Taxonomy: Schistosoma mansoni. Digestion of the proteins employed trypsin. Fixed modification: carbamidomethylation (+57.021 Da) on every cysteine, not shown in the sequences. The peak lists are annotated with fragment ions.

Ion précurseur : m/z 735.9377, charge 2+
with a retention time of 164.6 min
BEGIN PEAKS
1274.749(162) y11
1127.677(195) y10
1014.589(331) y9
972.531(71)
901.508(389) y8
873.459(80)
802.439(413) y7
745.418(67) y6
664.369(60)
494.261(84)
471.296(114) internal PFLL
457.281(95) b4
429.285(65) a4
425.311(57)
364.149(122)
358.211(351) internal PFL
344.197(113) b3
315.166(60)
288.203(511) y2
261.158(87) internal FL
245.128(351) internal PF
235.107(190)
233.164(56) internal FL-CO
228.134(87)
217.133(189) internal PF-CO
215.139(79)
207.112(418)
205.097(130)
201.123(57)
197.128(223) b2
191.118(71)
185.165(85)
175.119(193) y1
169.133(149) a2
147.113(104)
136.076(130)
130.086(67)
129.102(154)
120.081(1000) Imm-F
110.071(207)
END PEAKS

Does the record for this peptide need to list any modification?
No.

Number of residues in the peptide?
13 residues long.

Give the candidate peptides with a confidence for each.
VPFLLVGTQIDLR 0.99